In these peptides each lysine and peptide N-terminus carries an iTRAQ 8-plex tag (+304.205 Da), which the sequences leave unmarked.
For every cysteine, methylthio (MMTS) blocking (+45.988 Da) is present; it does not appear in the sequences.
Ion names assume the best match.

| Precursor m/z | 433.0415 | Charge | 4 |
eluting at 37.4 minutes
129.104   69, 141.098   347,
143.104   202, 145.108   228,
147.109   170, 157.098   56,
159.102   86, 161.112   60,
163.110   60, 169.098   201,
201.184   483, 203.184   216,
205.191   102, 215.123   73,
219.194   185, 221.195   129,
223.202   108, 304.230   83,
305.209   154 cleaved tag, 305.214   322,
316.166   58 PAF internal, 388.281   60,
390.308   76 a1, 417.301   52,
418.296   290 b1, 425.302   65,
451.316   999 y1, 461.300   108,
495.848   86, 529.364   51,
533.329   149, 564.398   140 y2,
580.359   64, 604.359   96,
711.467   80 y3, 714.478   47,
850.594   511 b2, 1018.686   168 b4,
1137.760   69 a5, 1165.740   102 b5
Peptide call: LKPAFIK
Assignment confidence: probable
Also possible: none in contention
Mods: only the fixed ones
Chemical formula: C62[13C]21H141N18[15N]3O17
Mass error: -3.5 ppm
Matched intensity: 40%
Cleavages seen: 5 of 6

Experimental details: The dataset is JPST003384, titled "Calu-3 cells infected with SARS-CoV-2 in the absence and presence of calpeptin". Sample source (organism): Homo sapiens. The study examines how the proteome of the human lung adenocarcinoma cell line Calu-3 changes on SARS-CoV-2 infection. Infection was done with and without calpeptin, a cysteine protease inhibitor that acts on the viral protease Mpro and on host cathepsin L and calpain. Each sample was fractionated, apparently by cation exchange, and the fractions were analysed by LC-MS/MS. Sample details: strain: Calu-3; material: cells. Enzymatic digestion was performed using trypsin. Mass spectrometer: TripleTOF 5600.